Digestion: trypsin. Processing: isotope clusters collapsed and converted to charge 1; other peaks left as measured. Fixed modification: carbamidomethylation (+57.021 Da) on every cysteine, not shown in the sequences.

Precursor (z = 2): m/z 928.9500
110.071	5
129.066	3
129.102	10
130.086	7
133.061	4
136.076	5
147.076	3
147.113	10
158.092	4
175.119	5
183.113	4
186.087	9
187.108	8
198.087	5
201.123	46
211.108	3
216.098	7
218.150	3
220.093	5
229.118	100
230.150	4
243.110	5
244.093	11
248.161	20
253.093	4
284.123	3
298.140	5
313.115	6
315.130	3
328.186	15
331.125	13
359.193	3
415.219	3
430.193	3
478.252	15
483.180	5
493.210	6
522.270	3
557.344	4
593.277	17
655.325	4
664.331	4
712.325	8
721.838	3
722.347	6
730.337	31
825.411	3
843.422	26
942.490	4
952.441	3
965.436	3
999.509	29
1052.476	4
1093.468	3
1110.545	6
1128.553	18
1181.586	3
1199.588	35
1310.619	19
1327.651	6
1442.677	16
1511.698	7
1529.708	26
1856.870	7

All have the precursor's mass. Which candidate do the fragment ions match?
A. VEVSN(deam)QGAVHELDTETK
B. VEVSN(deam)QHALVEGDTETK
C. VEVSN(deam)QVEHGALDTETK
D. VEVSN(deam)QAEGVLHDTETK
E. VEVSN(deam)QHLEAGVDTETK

Answer: D
A count of matched b and y ions gives 13 for A, 13 for B, 13 for C, 18 for D and 13 for E.

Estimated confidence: very strong
Fragment ions: 147.11 is y1; 248.16 is y2; 478.25 is y4; 593.28 is y5; 730.34 is y6; 843.42 is y7; 942.49 is y8; 999.51 is y9; 1128.55 is y10; 1199.59 is y11; 1327.65 is y12; 664.33 is y12++; 1442.68 is y13; 721.84 is y13++; 1529.71 is y14; 229.12 is b2; 328.19 is b3; 415.22 is b4; 129.10 is y1-H2O; 130.09 is y1-NH3; 230.15 is y2-H2O; 359.19 is y3-H2O; 825.41 is y7-H2O; 1181.59 is y11-H2O; 1310.62 is y12-NH3; 655.33 is y12-H2O++; 1511.70 is y14-H2O; 211.11 is b2-H2O; 201.12 is a2; 187.11 is int. VS; 216.10 is int. N(deam)Q-CO; 244.09 is int. N(deam)Q; 253.09 is int. HD; 313.12 is int. SN(deam)Q-H2O; 315.13 is int. N(deam)QA; 331.13 is int. SN(deam)Q; 430.19 is int. VSN(deam)Q; 483.18 is int. HDTE; 110.07 is Imm-H